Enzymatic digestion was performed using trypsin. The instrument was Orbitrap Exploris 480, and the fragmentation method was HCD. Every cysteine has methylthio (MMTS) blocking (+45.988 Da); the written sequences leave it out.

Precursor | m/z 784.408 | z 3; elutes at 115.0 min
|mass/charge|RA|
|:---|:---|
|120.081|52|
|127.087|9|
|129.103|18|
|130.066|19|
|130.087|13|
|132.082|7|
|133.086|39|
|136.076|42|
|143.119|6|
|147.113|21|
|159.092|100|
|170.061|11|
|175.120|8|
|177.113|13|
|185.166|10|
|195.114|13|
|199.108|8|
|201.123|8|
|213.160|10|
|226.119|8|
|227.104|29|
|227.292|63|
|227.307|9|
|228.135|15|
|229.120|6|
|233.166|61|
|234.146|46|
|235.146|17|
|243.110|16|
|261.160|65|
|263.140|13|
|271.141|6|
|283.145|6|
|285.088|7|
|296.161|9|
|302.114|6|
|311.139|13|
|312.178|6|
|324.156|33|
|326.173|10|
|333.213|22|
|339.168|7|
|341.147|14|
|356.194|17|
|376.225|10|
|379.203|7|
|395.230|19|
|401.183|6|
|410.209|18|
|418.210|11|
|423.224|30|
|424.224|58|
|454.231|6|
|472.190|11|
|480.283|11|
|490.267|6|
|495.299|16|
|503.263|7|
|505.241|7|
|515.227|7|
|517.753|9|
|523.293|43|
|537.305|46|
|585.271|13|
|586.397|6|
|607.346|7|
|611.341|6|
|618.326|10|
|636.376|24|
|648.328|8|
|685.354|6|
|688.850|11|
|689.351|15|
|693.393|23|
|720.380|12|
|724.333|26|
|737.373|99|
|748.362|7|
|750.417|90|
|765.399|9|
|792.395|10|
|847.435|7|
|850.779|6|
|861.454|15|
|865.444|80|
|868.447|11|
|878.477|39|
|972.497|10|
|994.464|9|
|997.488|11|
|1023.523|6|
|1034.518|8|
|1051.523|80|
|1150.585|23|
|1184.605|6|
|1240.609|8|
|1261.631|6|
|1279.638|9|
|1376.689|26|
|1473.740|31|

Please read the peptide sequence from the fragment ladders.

Neutral precursor mass: 2350.202 Da, from m/z 784.408 at charge 3+.

y series, reading in from the C-terminus, initial value water plus a proton (19.018):
y1 147.113: +128.095 = K
y2 234.146: +87.033 = S
y3 333.213: +99.067 = V
y4 480.283: +147.070 = F
y5 537.305: +57.022 = G
y(n) 693.393: +156.088 = possibly R, or G + V (order not shown)
y(n) 865.444: +172.051 = possibly D + G (order not shown)
y(n) 1051.523: +186.079 = W
y(n) 1150.585: +99.062 = V
y(n) 1279.638: +129.053 = E
y(n) 1376.689: +97.051 = P
y(n) 1473.740: +97.051 = P
MH+ minus the last y ion: 877.47 = a stretch that the mass alone does not identify

Beginning at a proton (1.007), read the b ions from the N-terminus:
b2 261.160: +260.153 = possibly F + L/I (order not shown)
b3 424.224: +163.064 = Y
b4 523.293: +99.069 = V
b5 636.376: +113.083 = L/I
b6 750.417: +114.041 = N
b7 878.477: +128.060 = Q

So far the sequence reads <gap 260.153>YVLNQPPEVW<gap 172.051><gap 156.088>GFVSK, with masses in place of the unread parts. Read L as L or I.

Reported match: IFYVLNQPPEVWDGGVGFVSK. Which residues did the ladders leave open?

IF weighs 260.152, for the gap of 260.153.
DG weighs 172.048, for the gap of 172.051.
GV weighs 156.090, for the gap of 156.088.
Total: 2350.200 Da calculated, 2350.202 Da from the precursor.

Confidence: 99%
Assignments:
120.081  Imm-F
129.103  y1-H2O
130.087  y1-NH3
136.076  Imm-Y
147.113  y1
159.092  Imm-W
185.166  internal VL-CO
195.114  internal PP
199.108  internal PE-CO
201.123  internal EV-CO
213.160  internal VL
226.119  internal QP
227.104  internal PE
228.135  internal LN
229.120  internal EV
233.166  a2
234.146  y2
235.146  internal YV-CO
243.110  internal NQ
261.160  b2
263.140  internal YV
271.141  internal GGVG
283.145  internal FY-CO
302.114  internal WD
311.139  internal FY
324.156  internal PPE
326.173  internal PEV
333.213  y3
356.194  internal LNQ
376.225  internal YVL
401.183  internal VWD
410.209  internal FYV
423.224  internal PPEV
424.224  b3
480.283  y4
490.267  internal YVLN
495.299  a4
517.753  y10-NH3^2
523.293  b4
537.305  y5
636.376  b5
688.850  y13^2
689.351  y13^2 M+1
693.393  y7
724.333  internal PPEVWD
737.373  y14^2
750.417  b6
792.395  y15-H2O^2
847.435  y9-H2O
861.454  b7-NH3
865.444  y9
878.477  b7
1051.523  y10
1150.585  y11
1184.605  b10-NH3
1261.631  y12-H2O
1279.638  y12
1376.689  y13
1473.740  y14